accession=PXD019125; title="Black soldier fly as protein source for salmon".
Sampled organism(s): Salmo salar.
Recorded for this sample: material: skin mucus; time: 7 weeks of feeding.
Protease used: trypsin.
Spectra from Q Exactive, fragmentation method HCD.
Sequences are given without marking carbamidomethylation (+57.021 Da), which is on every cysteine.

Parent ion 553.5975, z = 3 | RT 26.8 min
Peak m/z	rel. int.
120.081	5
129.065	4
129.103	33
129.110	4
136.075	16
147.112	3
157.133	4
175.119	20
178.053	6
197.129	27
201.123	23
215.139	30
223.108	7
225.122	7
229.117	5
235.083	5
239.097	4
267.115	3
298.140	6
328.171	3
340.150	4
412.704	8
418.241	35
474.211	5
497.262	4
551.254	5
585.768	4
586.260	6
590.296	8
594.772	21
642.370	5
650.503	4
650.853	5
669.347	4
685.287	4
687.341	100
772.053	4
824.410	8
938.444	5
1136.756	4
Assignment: ELDLSYNHPGDSGVR
Estimated probability: 99%
Elemental formula: C70H107N21O26; Theoretical neutral mass: 1657.7696 Da; Error: +0.6 ppm; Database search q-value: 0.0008; Observed mass: 1657.771 Da
Annotation: 136.075 imm Y, 175.119 y1, 201.123 int(LS), 215.139 a2, 225.122 b2-H2O, 229.117 int(LD), 340.150 b3-H2O, 412.704 y8++, 418.241 y4, 551.254 y10++, 585.768 y11-H2O++, 586.260 y11-NH3++, 594.772 y11++, 687.341 y7, 938.444 y9